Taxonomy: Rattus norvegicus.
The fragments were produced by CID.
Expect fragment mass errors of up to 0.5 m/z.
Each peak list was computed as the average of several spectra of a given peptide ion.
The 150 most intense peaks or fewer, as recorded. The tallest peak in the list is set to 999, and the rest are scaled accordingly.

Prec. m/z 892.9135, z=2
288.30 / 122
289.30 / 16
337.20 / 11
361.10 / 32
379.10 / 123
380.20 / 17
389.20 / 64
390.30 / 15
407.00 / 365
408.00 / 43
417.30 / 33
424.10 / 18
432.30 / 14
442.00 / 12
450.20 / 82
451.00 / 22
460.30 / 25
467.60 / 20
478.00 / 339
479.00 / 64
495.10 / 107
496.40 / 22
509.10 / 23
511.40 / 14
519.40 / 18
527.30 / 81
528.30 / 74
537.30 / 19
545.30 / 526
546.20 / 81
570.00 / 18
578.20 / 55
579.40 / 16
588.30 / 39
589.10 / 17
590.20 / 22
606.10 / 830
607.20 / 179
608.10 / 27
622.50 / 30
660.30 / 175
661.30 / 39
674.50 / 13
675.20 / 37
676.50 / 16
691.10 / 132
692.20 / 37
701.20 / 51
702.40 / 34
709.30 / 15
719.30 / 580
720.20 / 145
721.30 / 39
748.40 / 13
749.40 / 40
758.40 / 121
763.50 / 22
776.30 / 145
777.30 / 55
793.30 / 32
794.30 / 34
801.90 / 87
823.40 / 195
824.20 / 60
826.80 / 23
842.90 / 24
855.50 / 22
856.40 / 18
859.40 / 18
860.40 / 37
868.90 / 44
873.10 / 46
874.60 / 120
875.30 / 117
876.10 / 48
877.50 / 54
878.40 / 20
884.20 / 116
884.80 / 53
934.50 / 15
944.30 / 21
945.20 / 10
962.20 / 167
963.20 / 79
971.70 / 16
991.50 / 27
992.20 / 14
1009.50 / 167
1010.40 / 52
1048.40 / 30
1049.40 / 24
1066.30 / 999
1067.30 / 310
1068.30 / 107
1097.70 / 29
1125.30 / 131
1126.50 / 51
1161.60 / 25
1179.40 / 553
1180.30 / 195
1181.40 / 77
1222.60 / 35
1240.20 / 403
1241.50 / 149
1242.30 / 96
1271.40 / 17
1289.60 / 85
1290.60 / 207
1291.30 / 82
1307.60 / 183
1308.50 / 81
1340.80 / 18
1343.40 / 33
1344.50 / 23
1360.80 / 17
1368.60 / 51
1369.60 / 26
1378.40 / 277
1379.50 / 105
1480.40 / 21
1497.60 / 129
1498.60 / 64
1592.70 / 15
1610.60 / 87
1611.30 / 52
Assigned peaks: 545.30 y4; 660.30 y5 +D; 823.40 y6 +Y; 1009.50 y8 +DA; 1066.30 y9 +G; 1179.40 y10 +L; 590.20 y10++; 1307.60 y11 +Q; 1378.40 y12 +A; 801.90 y14++ +SH; 407.00 b4; 478.00 b5 +A; 606.10 b6 +Q; 719.30 b7 +L; 776.30 b8 +G; 962.20 b10 +DA; 1125.30 b11 +Y; 1240.20 b12 +D; 1368.60 b13 +Q; 1610.60 b15 +EI; 1048.40 y9-H2O; 1289.60 y11-H2O; 701.20 b7-H2O; 873.10 b9-H2O; 944.30 b10-H2O; 1480.40 b14-NH3; 379.10 a4; 450.20 a5; 578.20 a6; 691.10 a7; 758.40 y13++ or b8-H2O; 1497.60 b14 or y13-H2O; 408.00 b4 isotope; 479.00 b5 isotope; 546.20 y4 isotope; 607.20 b6 isotope; 661.30 y5 isotope; 720.20 b7 isotope; 777.30 b8 isotope; 963.20 b10 isotope; 1010.40 y8 isotope; 1067.30 y9 isotope; 1126.50 b11 isotope; 1180.30 y10 isotope; 1308.50 y11 isotope; 1369.60 b13 isotope; 1379.50 y12 isotope
Proposed peptide: Q(-17.03)ASHAQLGDAYDQEIR
Estimated confidence: very strong, 99%
Could also be: none
Intensity explained: 73%; Bonds covered: 11 of 15; Protein's organism: Rattus norvegicus